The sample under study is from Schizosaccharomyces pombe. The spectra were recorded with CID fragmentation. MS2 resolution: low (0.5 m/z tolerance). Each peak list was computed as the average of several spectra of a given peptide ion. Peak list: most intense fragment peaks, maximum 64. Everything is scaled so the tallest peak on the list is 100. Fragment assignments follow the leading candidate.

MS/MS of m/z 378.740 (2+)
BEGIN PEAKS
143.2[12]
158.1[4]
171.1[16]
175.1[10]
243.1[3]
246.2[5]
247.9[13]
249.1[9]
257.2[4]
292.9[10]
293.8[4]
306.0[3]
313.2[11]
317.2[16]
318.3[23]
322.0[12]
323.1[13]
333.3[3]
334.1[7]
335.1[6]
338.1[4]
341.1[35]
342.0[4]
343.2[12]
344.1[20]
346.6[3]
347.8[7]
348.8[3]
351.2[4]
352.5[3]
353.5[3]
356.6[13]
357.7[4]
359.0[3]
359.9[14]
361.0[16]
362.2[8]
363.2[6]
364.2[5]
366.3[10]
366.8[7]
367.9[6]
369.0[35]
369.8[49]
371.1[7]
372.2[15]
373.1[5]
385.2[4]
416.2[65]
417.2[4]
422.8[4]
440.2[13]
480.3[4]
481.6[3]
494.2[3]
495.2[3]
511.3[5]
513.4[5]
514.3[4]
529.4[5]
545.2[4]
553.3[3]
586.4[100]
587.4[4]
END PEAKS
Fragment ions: {"175.1": "y1", "246.2": "y2", "317.2": "y3", "416.2": "y4", "529.4": "y5", "586.4": "y6", "343.2": "y7^2+", "171.1": "b2", "341.1": "b4", "440.2": "b5", "511.3": "b6", "158.1": "y1-NH3", "323.1": "b4-H2O", "143.2": "a2", "313.2": "a4", "369.8": "p-H2O^2+", "417.2": "y4 isotope", "587.4": "y6 isotope"}
Match: AVGIVAAR
Estimated confidence: 99%
Mods: none
Calculated mass: 755.4654 Da
Share of listed intensity explained: 53%
Order not shown by the fragments: none